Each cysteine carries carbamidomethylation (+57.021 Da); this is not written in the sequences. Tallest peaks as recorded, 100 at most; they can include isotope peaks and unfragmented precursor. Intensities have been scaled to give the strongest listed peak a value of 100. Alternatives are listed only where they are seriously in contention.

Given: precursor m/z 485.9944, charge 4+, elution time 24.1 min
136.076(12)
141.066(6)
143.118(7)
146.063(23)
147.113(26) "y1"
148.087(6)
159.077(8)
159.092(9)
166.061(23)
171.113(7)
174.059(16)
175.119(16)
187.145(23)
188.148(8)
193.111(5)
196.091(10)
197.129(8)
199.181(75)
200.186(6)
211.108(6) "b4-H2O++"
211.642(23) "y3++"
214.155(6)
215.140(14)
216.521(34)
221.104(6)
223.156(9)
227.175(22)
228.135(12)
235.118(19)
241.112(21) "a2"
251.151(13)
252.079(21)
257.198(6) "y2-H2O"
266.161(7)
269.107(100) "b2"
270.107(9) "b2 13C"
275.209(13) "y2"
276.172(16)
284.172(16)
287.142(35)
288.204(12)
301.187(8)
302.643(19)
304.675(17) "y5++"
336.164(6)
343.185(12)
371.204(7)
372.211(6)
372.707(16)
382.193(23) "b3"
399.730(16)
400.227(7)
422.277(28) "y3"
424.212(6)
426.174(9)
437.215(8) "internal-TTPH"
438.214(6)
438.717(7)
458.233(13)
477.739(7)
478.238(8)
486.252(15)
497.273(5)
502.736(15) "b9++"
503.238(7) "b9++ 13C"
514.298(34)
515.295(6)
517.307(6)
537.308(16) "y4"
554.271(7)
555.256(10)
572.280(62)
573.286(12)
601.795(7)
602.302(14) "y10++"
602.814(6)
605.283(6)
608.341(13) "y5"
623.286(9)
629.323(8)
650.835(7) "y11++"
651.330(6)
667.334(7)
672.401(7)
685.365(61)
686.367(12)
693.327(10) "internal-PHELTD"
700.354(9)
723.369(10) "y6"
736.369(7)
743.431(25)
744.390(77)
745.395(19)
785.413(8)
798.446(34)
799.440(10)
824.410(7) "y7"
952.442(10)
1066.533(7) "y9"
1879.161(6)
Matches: {"MHLGTTPHELTDADFKK": "near certain, 99%"}
Modified residues: none
Intensity explained: 25%
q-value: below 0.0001
From protein: vesicle-fusing ATPase (EmuJ_000486200, A0A068XZF4)
Taxon: Echinococcus multilocularis
Order not fixed by the main ion series: M1-H2, G4-T6

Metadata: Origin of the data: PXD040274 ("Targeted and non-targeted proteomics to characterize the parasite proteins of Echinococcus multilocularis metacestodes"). The sample under study is from Echinococcus multilocularis. Enzyme used for proteolysis: trypsin. Fragmentation was carried out by HCD.